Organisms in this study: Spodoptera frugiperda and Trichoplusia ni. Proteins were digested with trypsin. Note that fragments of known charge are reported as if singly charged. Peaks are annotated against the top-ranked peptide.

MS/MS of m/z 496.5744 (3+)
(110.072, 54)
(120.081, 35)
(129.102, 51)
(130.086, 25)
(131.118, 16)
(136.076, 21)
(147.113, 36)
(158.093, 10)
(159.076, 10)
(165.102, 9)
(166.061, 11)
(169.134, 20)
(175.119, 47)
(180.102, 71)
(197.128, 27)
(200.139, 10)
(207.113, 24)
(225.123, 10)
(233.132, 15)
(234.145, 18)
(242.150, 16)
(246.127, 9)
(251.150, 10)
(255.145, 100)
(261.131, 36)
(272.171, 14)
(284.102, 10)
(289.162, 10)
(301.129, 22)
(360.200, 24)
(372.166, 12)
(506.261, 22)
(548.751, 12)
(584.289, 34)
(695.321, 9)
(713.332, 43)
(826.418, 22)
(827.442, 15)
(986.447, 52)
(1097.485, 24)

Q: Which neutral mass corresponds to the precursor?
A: Evaluating 3 × (m/z − 1.00728) gives 1486.701 Da.

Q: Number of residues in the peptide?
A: 12 residues long.

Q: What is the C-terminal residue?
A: R, arginine.

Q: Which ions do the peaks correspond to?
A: 110.072 -> H immonium; 986.447 -> y8+; 175.119 -> y1+; 713.332 -> y6+; 584.289 -> y5+; 197.128 -> b2-CH4SO+; 1097.485 -> y9-NH3+; 360.200 -> y3+; 826.418 -> y7+; 233.132 -> a2+; 548.751 -> y9-H2O++; 158.093 -> y1-NH3+; 289.162 -> y2+; 695.321 -> y6-H2O+

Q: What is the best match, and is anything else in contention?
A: IM(+15.99)LQC(+57.02)IESHANR
ID confidence: 99%
Lower-ranked matches: none

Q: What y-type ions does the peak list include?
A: y1, y2, y3, y5, y6, y7 and y8.

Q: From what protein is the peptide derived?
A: tRNA (guanine(26)-N(2))-dimethyltransferase (LOC118274247, A0A9R0EPM5, Spodoptera frugiperda), residues 241 to 252; number of other genes with the same peptide: 2.

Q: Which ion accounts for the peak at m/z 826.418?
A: m/z: 826.418 | Ion: y7+ | Description: the last 7 residues (IESHANR), charge 1+

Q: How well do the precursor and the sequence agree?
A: The calculated m/z comes out at 496.5746, for an error of -0.5 ppm.